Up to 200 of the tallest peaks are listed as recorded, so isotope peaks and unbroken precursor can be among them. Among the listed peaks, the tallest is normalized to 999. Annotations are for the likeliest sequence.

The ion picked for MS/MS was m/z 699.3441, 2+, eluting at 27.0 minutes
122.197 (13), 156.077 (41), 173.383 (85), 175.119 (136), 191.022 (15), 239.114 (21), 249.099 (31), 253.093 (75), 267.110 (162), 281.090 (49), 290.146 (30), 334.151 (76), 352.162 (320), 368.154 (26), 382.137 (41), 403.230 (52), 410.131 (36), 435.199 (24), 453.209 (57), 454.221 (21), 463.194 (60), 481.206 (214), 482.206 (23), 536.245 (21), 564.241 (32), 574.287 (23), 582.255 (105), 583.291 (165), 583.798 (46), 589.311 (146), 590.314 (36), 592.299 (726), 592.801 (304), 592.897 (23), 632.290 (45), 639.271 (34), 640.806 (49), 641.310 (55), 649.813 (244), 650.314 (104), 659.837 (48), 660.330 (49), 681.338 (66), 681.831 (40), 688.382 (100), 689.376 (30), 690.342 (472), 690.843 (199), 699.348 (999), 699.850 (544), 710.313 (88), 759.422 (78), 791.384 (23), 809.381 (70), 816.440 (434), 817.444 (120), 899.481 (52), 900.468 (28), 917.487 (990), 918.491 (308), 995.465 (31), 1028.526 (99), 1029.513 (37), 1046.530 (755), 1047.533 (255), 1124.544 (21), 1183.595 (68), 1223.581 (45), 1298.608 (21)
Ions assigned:
175.119 → y1 +R
290.146 → y2 +D
403.230 → y3 +L
589.311 → y4 +W
688.382 → y5 +V
759.422 → y6 +A
816.440 → y7 +G
917.487 → y8 +T
1046.530 → y9 +E
1183.595 → y10 +H
592.299 → y10^2
1298.608 → y11 +D
649.813 → y11^2
352.162 → b3 +VDH
481.206 → b4 +E
582.255 → b5 +T
639.271 → b6 +G
710.313 → b7 +A
809.381 → b8 +V
995.465 → b9 +W
1223.581 → b11 +LD
899.481 → y8-H2O
900.468 → y8-NH3
1028.526 → y9-H2O
1029.513 → y9-NH3
583.291 → y10-H2O^2
640.806 → y11-H2O^2
334.151 → b3-H2O
463.194 → b4-H2O
564.241 → b5-H2O
453.209 → a4
690.342 → parent-H2O^2
699.348 → parent^2
239.114 → HE-CO internal
249.099 → HE-H2O internal
253.093 → DH internal
267.110 → HE internal
382.137 → DHE internal
482.206 → b4+i
583.798 → y10-H2O^2+i
590.314 → y4+i
592.801 → y10^2+i
641.310 → y11-H2O^2+i
650.314 → y11^2+i
690.843 → parent-H2O^2+i
699.850 → parent^2+i
817.444 → y7+i
918.491 → y8+i
1047.533 → y9+i
Best candidate: VDHETGAVWLDR
Match confidence: firm
Not ruled out: none in contention
Mods: none; Mass error: +0.1 ppm; Backbone bonds with an ion: 11 of 11; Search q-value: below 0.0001; Organism: Ferrimicrobium acidiphilum; Termini: one end was not made by the enzyme; Stretches of unproven order: none

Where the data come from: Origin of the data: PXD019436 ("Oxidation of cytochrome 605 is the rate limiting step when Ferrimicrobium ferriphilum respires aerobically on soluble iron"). The sample was prepared from Ferrimicrobium acidiphilum DSM 19497. Recorded for this sample: strain: DSM 19497; material: cells. Enzymatic digestion was performed using trypsin. Instrument = Orbitrap Fusion; fragmentation = HCD.